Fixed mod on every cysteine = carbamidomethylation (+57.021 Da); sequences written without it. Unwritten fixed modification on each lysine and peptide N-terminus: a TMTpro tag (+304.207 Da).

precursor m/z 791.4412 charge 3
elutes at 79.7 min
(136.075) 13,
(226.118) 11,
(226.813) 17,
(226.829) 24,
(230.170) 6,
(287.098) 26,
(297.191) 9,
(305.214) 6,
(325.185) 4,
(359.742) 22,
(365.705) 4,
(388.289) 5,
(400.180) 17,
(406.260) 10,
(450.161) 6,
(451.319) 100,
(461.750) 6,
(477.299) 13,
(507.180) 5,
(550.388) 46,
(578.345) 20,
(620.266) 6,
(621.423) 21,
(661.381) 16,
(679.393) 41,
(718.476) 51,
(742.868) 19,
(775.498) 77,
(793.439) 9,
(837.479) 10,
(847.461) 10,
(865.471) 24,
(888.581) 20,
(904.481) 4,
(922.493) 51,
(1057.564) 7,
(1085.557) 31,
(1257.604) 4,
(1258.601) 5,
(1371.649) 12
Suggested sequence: TATTWGYN(deam)GNLLGPAVK
ID confidence: highly likely
Molecular formula: C96[13C]14H172N22[15N]4O31
Calculated mass: 2371.3033 Da
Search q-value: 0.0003
Residues whose order the peaks leave open: N8-G9
Matched peaks: imm Y at 136.075; internal GPA at 226.118; internal N(deam)GN at 287.098; whole tag at 305.214; internal GPAV at 325.185; y_4^2 at 359.742; internal N(deam)GNL at 400.180; b_1 at 406.260; internal YN(deam)GN at 450.161; y_1 at 451.319; b_2 at 477.299; y_2 at 550.388; b_3 at 578.345; y_3 at 621.423; b_4-H2O at 661.381; b_4 at 679.393; y_4 at 718.476; y_5 at 775.498; a_5 at 837.479; y_13^2 at 847.461; b_5 at 865.471; y_6 at 888.581; b_6-H2O at 904.481; b_6 at 922.493; a_7 at 1057.564; b_7 at 1085.557; b_9 at 1257.604; b_9 iso1 at 1258.601; b_10 at 1371.649

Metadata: Enzyme: trypsin. Spectrometer: Orbitrap Fusion Lumos.